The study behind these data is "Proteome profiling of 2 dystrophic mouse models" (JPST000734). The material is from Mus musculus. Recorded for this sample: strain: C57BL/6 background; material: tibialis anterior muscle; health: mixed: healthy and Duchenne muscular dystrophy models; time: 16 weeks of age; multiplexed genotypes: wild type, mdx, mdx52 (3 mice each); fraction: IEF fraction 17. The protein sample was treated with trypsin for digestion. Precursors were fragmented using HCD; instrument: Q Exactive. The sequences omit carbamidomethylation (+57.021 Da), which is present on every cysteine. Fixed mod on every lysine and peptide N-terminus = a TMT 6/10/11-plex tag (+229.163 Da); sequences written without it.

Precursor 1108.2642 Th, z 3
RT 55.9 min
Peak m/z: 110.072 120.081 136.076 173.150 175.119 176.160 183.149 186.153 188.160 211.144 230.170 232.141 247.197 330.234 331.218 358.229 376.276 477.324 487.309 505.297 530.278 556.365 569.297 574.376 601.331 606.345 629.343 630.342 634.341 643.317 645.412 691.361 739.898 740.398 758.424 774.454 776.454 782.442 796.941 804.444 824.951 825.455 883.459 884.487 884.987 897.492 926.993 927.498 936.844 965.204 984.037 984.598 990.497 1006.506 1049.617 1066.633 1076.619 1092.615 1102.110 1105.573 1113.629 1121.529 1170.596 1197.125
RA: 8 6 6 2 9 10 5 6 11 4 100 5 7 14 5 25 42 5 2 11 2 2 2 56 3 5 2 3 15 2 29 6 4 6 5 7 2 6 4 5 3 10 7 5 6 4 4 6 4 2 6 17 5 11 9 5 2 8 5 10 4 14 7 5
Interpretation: QFEGLSDDKLGFGLEDEPLEAPTK, probability 0.99
Monoisotopic mass: 3321.7589 Da | Precursor error: +3.6 ppm | Explained intensity: 70% | Backbone bonds with an ion: 17 of 23 | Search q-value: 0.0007 | Organism: Mus musculus | Precursor neutral mass: 3321.771 Da | Stretches of unproven order: S6-D7, L10-G11, F12-G13, L14-D16, P18-L19
Fragment ions: imm(F) 120.081, internal-PL-CO 183.149, internal-PL 211.144, cleaved tag 230.170, a1 330.234, b1 358.229, y1 376.276, y2 477.324, b2 505.297, y3-H2O 556.365, y3 574.376, a3 606.345, b3 634.341, y4 645.412, b4 691.361, b9(2+) 739.898, b9(2+) iso1 740.398, y5 774.454, a5 776.454, b5 804.444, b11(2+) 824.951, b13(2+) 926.993, b13(2+) iso1 927.498, y7 984.598, b7 1006.506, y16-H2O(2+) 1092.615, b16(2+) 1105.573, y8 1113.629, b8 1121.529